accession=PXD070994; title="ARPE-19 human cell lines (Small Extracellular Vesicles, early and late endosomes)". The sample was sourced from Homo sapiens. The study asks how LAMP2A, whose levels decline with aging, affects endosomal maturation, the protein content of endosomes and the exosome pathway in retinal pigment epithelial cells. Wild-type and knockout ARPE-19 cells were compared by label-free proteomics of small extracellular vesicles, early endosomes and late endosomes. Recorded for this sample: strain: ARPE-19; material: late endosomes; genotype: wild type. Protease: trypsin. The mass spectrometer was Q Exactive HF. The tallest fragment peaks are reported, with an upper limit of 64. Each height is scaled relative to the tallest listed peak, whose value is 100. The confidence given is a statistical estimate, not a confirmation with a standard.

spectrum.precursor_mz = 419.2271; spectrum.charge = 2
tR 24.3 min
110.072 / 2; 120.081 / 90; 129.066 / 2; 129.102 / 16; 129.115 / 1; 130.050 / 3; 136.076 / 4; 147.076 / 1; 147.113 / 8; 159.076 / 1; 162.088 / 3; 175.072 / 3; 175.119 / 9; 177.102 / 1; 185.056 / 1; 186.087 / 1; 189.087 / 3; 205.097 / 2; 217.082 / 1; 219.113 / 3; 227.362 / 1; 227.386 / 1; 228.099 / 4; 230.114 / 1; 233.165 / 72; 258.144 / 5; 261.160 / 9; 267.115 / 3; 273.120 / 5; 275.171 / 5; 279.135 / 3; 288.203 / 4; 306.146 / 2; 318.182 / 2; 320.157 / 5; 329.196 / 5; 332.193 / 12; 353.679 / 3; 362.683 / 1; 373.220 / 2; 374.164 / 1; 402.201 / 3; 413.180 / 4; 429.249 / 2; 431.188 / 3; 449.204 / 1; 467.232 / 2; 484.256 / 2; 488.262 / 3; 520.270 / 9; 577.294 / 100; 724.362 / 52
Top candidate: LFGTSGQK, 99%
Mass error: +0.5 ppm
Matched intensity: 84%
Bonds covered: 6 of 7
Source protein: Epidermal growth factor receptor (EGFR, P00533)
Ion assignments:
110.072 / 2 "?"; 120.081 / 90 "F immonium"; 129.066 / 2 "?"; 129.102 / 16 "y1-H2O"; 129.115 / 1 "?"; 130.050 / 3 "?"; 136.076 / 4 "?"; 147.076 / 1 "?"; 147.113 / 8 "y1"; 159.076 / 1 "int GT"; 162.088 / 3 "?"; 175.072 / 3 "?"; 175.119 / 9 "?"; 177.102 / 1 "int FG-CO"; 185.056 / 1 "?"; 186.087 / 1 "int GQ"; 189.087 / 3 "int TS"; 205.097 / 2 "int FG"; 217.082 / 1 "?"; 219.113 / 3 "?"; 227.362 / 1 "?"; 227.386 / 1 "?"; 228.099 / 4 "?"; 230.114 / 1 "?"; 233.165 / 72 "a2"; 258.144 / 5 "y2-NH3"; 261.160 / 9 "b2"; 267.115 / 3 "?"; 273.120 / 5 "int SGQ"; 275.171 / 5 "y2"; 279.135 / 3 "?"; 288.203 / 4 "?"; 306.146 / 2 "int FGT"; 318.182 / 2 "b3"; 320.157 / 5 "?"; 329.196 / 5 "?"; 332.193 / 12 "y3"; 353.679 / 3 "y7-H2O++"; 362.683 / 1 "y7++"; 373.220 / 2 "?"; 374.164 / 1 "int TSGQ"; 402.201 / 3 "y4-NH3"; 413.180 / 4 "?"; 429.249 / 2 "?"; 431.188 / 3 "?"; 449.204 / 1 "?"; 467.232 / 2 "?"; 484.256 / 2 "?"; 488.262 / 3 "?"; 520.270 / 9 "y5"; 577.294 / 100 "y6"; 724.362 / 52 "y7"